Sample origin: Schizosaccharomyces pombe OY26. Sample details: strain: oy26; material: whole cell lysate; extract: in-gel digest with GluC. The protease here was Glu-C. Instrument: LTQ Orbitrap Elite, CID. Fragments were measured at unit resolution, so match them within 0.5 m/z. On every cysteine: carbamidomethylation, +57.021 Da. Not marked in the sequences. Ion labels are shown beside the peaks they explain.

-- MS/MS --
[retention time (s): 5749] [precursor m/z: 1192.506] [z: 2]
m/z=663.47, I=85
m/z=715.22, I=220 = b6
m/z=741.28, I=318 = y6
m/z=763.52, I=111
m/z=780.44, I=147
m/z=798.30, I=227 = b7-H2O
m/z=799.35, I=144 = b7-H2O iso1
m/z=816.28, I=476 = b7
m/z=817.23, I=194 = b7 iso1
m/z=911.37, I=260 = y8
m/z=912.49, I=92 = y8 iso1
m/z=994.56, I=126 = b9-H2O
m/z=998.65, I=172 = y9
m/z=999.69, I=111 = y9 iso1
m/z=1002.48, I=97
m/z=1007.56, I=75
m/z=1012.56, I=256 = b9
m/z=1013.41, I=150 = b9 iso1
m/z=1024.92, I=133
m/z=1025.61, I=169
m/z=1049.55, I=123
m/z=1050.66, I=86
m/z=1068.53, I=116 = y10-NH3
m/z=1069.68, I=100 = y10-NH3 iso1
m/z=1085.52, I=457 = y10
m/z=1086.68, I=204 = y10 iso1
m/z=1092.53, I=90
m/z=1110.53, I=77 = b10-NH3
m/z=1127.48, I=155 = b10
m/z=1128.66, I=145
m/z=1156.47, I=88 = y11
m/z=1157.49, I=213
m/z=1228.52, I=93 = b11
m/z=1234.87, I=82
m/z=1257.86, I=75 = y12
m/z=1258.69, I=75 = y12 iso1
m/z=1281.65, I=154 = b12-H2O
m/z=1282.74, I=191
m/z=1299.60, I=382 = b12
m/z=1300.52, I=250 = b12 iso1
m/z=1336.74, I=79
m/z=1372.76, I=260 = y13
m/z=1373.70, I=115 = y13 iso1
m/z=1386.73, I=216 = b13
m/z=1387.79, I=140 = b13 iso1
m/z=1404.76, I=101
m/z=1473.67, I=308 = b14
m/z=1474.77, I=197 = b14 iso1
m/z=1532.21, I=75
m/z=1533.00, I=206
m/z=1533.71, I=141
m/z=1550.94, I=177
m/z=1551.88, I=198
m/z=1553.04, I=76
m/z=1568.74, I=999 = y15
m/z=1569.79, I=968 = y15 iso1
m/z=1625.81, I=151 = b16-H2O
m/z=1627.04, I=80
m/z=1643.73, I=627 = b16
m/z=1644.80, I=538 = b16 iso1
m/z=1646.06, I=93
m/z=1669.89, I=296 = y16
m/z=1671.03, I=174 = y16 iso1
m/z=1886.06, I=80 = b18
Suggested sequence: SYGDEYTPVDTASSGINQYSTE
Assignment confidence: fairly confident
Mods: none
Molecular formula: C101H146N24O43
Backbone bonds with an ion: 10 of 21
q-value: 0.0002
Neutral mass: 2382.997 Da